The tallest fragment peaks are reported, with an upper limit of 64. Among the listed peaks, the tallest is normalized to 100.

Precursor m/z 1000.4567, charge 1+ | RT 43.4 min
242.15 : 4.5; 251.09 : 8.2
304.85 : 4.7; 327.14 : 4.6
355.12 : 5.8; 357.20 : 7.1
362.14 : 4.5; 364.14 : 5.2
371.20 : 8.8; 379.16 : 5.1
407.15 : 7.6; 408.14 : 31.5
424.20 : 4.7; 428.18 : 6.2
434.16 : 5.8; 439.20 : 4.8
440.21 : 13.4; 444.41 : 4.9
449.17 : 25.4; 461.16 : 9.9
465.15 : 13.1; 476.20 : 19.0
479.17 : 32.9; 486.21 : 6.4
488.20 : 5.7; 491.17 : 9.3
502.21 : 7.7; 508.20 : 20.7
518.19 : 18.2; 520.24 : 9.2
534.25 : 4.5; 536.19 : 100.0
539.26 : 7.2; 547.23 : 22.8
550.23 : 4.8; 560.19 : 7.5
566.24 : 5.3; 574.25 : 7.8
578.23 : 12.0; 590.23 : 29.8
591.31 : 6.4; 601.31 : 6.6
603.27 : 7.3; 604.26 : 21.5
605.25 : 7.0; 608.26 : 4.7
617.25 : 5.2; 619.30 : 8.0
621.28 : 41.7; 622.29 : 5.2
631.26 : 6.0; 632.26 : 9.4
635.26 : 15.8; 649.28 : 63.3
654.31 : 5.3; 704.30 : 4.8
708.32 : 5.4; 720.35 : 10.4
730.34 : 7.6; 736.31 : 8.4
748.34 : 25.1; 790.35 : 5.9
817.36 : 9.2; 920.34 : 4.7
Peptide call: DYEAGIVSF 90%; DYEAGVISF 10%
Mods: none; Elemental formula: C46H65N9O16; Theoretical neutral mass: 999.4549 Da; Error: -5.5 ppm; Matched intensity: 46%; Backbone bonds with an ion: 5 of 8; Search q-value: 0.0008; Stretches of unproven order: D1-E3, S8-F9
Fragment assignments (first sequence): internal-AGI at 242.15 | internal-YEA at 364.14 | b3 at 408.14 | b4-18 at 461.16 | b4 at 479.17 | a5 at 508.20 | b5 at 536.19 | a6 at 621.28 | a6 13C at 622.29 | b6-18 at 631.26 | b6 at 649.28 | a7 at 720.35 | b7-18 at 730.34 | b7 at 748.34 | b8-18 at 817.36

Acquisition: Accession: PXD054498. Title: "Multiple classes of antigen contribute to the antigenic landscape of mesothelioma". organism=Homo sapiens. Experimental condition: material: pleural effusion cells; clinical group: epithelioid malignant pleural mesothelioma; extract: HLA class I peptides (W6/32 immunoprecipitation). Was there a digestion step? No, the peptides were measured without protease treatment. Source instrument: Bruker Daltonics timsTOF series.